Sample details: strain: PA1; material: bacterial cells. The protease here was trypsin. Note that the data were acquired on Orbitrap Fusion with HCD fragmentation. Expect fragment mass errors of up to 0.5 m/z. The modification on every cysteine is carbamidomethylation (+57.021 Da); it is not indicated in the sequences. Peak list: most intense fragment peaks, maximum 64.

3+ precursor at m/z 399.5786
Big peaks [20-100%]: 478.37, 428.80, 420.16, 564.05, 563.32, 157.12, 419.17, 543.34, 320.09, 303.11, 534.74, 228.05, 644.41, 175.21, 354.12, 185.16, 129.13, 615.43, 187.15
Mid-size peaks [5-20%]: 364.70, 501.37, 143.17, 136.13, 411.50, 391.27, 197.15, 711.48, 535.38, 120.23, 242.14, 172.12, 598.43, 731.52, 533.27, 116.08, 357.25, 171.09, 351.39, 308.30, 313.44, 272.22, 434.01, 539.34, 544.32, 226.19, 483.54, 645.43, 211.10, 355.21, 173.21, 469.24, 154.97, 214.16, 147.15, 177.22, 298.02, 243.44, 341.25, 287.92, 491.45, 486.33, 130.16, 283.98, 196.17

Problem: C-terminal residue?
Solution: R (arginine).

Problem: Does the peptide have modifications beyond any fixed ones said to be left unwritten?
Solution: No, nothing to report.

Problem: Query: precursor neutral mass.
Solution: 1195.714 Da, found by subtracting 1.00728 from the m/z and multiplying the difference by 3.

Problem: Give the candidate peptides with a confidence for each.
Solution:
1. AGLVQIAVNRR (99%)

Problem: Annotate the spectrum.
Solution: b2 at 129.13 | y1-H2O at 157.12 | y1 at 175.21 | a3 at 214.16 | b3 at 242.14 | y5 2+ at 308.30 | b4 at 341.25 | y6 2+ at 364.70 | y7 2+ at 428.80 | b9 2+ at 434.01 | b5 at 469.24 | y8 2+ at 478.37 | y9 2+ at 534.74 | y10 2+ at 563.32 | y5 at 615.43

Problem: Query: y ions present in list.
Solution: y1, y5, y6, y7, y8, y9 and y10.

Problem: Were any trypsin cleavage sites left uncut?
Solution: Missed cleavage count: 1; located after R10.

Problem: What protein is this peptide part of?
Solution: Response regulator transcription factor (KEC54_23205, A0AAX3WFF5), residues 211 to 221; it is shared, with other genes numbering 2.